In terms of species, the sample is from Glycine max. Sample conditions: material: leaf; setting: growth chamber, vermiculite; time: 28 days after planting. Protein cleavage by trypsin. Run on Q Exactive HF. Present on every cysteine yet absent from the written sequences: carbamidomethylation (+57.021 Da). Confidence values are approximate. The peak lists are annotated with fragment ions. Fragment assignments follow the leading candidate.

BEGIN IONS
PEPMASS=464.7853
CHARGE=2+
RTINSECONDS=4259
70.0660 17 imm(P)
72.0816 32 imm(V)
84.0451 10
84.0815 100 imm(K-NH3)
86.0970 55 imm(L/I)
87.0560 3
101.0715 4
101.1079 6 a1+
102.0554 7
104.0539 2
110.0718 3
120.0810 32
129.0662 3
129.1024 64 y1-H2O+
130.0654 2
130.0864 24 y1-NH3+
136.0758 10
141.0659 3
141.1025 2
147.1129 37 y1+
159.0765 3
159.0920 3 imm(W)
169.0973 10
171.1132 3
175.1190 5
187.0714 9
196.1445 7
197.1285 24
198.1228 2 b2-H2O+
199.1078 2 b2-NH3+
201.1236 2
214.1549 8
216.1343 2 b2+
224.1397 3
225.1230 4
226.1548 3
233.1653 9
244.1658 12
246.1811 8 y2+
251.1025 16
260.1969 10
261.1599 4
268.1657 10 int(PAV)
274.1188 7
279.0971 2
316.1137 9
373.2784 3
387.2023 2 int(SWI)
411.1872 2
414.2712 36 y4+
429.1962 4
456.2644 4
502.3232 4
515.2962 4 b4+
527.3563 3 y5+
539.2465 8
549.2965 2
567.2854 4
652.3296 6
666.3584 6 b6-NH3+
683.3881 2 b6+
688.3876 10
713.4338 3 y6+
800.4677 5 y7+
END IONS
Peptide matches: {"KSWIPAVK": "very strong, 99%"}
Formula: C45H73N11O10
Calculated monoisotopic mass: 927.5542 Da
Precursor error: +2.0 ppm
Intensity explained: 61%
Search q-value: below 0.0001
Stretches of unproven order: P5-A6